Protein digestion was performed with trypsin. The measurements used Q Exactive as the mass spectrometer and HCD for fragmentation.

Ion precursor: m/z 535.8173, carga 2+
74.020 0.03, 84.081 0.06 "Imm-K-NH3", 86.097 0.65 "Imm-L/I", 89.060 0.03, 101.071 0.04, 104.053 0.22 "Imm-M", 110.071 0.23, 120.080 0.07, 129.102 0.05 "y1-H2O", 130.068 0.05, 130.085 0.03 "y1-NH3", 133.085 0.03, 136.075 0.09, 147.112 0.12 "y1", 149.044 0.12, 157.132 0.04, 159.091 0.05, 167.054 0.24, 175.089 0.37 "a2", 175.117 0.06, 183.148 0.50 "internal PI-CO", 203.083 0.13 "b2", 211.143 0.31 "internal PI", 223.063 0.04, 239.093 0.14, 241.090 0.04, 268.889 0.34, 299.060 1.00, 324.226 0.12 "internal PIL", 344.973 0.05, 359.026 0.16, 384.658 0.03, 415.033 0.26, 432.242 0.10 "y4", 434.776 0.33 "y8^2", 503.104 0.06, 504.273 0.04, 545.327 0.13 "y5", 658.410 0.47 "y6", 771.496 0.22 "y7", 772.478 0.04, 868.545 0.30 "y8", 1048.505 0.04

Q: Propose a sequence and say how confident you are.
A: MAPILLGLDK, 99%

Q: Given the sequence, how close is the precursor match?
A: Calc. m/z 535.8176, error -0.5 ppm.

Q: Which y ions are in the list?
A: y1, y4, y5, y6, y7 and y8.

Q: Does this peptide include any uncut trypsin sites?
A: None.

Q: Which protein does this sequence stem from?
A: Sphingoid long chain base kinase 5 (LCB5, Q06147), residues 612 to 621.